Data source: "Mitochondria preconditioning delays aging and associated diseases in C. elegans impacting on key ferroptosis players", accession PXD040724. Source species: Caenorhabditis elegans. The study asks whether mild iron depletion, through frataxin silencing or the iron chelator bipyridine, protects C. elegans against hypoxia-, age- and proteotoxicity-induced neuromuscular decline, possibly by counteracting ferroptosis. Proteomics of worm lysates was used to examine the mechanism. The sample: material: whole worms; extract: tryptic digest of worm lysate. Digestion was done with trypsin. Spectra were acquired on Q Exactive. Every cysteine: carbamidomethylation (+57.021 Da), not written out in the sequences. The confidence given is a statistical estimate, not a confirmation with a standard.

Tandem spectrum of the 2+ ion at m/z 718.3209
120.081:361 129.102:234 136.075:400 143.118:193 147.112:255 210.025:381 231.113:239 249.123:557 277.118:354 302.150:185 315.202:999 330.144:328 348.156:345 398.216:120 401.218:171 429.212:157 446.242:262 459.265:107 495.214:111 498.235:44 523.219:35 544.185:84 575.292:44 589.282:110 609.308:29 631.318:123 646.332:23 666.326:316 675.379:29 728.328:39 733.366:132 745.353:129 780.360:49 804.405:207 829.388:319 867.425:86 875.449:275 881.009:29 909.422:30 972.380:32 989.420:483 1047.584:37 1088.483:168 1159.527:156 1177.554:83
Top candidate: EFAVCYGYMPAK, probability 99%
PTMs: only the fixed ones | Elemental formula: C66H94N14O18S2 | Cleavages seen: 9 of 11 | Protein match: Eukaryotic translation initiation factor 2A (eif-2A, Q19052) | Organism: Caenorhabditis elegans | Precursor neutral mass: 1434.627 Da | Order not shown by the fragments: E1-F2, P10-A11
Assigned peaks: immonium F = 120.081, y1-H2O = 129.102, immonium Y = 136.075, y1 = 147.112, a2 = 249.123, b2 = 277.118, y3 = 315.202, b3-H2O = 330.144, b3 = 348.156, b4-H2O = 429.212, y4 = 446.242, y8++ = 495.214, internal CYGY = 544.185, y5 = 609.308, y6 = 666.326, y7 = 829.388, y8 = 989.420, y9 = 1088.483, y10 = 1159.527